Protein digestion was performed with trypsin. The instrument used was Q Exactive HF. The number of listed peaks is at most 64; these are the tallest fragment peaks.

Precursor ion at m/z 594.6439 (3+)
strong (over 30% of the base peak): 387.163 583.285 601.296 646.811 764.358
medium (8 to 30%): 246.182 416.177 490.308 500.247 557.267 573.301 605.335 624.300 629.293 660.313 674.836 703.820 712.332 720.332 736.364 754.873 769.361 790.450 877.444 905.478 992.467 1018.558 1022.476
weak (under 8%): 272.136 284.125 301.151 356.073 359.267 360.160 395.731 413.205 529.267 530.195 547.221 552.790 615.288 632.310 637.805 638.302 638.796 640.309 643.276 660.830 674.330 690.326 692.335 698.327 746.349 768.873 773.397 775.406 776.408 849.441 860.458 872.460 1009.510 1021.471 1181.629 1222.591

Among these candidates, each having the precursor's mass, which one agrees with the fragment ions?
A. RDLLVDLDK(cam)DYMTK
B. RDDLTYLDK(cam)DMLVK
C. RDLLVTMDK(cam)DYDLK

Candidate B, RDDLTYLDK(cam)DMLVK. Count the b and y ions that match: 1 for A, 20 for B and 1 for C.

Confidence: 90%
Identified fragments:
m/z 246.182: y2
m/z 359.267: y3
m/z 490.308: y4
m/z 605.335: y5
m/z 790.450: y6
m/z 395.731: y6 2+
m/z 905.478: y7
m/z 1018.558: y8
m/z 1181.629: y9
m/z 272.136: b2
m/z 387.163: b3
m/z 500.247: b4
m/z 601.296: b5
m/z 301.151: b5 2+
m/z 764.358: b6
m/z 877.444: b7
m/z 992.467: b8
m/z 646.811: b10 2+
m/z 712.332: b11 2+
m/z 768.873: b12 2+
m/z 583.285: b5-H2O
m/z 746.349: b6-H2O
m/z 637.805: b10-H2O 2+
m/z 638.302: b10-NH3 2+
m/z 703.820: b11-NH3 2+
m/z 573.301: a5
m/z 736.364: a6
m/z 360.160: int DML
m/z 416.177: int DK(cam)D
m/z 547.221: int DK(cam)DM